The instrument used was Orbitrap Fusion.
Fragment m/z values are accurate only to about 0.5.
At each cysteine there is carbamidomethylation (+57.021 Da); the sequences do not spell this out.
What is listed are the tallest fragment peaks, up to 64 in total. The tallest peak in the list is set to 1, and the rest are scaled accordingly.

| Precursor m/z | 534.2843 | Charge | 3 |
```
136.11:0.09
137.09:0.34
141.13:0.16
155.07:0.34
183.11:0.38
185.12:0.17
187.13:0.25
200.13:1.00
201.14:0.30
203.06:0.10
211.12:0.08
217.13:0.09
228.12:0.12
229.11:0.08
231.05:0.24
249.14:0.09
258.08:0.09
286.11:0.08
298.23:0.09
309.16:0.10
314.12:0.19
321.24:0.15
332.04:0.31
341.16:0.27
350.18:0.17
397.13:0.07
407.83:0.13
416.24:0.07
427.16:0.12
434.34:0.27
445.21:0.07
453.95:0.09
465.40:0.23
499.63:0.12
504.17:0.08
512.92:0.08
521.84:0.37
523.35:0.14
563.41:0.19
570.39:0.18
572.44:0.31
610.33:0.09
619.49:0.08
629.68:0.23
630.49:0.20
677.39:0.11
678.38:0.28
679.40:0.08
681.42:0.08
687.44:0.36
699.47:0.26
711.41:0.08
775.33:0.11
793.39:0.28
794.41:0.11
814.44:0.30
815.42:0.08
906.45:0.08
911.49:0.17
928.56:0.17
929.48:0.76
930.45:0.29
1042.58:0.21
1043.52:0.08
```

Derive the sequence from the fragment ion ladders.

The neutral mass of the precursor (m/z 534.2843, 3+) is 1599.831 Da.

The y ions, taken from the C-terminus, build up from water plus a proton (19.018):
y(n) 155.07: +136.05 = a gap that this step does not resolve
y(n) 321.24: +166.17 = a gap that this step does not resolve
y(n) 434.34: +113.10 = L/I
y(n) 570.39: +136.05 = a gap that this step does not resolve
y(n) 699.47: +129.08 = E
y(n) 814.44: +114.97 = D
y(n) 929.48: +115.04 = D
y(n) 1042.58: +113.10 = L/I
Beyond the last y ion, up to the whole peptide (MH+): 558.26 = a gap that this step does not resolve

Partial sequence: (558.26 Da)LDDE(136.05 Da)L(166.17 Da)(136.05 Da). L = Leu or Ile.

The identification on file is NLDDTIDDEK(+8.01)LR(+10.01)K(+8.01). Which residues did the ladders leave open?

Gap 558.26 -> NLDDT (558.229)
Gap 136.05 -> K(+8.01) (136.109)
Gap 166.17 -> R(+10.01) (166.109)
Gap 136.05 -> K(+8.01) (136.109)
Calculated mass 1599.831 Da; observed 1599.831 Da.

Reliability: 0.99
Ion assignments: 137.09 is y1-H2O+, 155.07 is y1+, 200.13 is a2+, 211.12 is b2-NH3+, 228.12 is b2+, 321.24 is y2+, 350.18 is y5++, 407.83 is y6++, 416.24 is y3-H2O+, 434.34 is y3+, 465.40 is y7++, 512.92 is y8-H2O++, 521.84 is y8++, 563.41 is y9-H2O++, 570.39 is y4+, 572.44 is y9++, 629.68 is y10++, 681.42 is y5-H2O+, 687.44 is y11++, 699.47 is y5+, 814.44 is y6+, 815.42 is y6+ isotope, 911.49 is y7-H2O+, 929.48 is y7+, 930.45 is y7+ isotope, 1042.58 is y8+, 1043.52 is y8+ isotope